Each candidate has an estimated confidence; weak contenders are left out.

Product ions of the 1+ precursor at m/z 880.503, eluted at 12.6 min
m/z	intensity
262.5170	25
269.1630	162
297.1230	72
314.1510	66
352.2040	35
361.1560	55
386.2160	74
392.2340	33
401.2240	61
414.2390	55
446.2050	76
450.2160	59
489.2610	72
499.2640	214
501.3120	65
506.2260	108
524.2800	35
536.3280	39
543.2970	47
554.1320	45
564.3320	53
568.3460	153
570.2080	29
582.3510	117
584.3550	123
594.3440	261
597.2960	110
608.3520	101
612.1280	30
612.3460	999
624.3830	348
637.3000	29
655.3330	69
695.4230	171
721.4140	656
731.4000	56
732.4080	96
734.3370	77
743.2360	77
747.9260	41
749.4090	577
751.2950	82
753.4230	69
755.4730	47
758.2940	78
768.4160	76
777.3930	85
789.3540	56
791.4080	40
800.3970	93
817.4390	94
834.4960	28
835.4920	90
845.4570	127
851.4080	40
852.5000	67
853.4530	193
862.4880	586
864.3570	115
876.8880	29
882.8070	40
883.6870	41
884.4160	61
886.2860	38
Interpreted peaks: b7 (612.3460); a8 (721.4140); p-H2O (862.4880); b8 (749.4090); y6 (624.3830); b7-H2O (594.3440); b6 (499.2640); y7 (695.4230); y2 (269.1630); a7 (584.3550); b4-NH3 (297.1230); b4 (314.1510); b8-H2O (731.4000)
Sequence: GQAGGKLHI
Posterior probability: 99%
Modifications: none; Chemical formula: C38H65N13O11; Explained intensity: 55%; Backbone bonds with an ion: 6 of 8; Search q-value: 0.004; Source protein: Clathrin heavy chain 1 (CLTC, Q00610); Residues: 222-230; Observed mass: 879.496 Da; Stretches of unproven order: G1-Q2, G5-K6

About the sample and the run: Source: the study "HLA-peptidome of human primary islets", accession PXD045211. Material from Homo sapiens was analysed. Sample details: material: pancreatic islets; clinical group: non-diabetic donor; treatment: none (untreated); extract: HLA class I-bound peptides (W6/32 immunoprecipitation). Peptides analyzed as is, no protease digest. Which instrument? timsTOF SCP.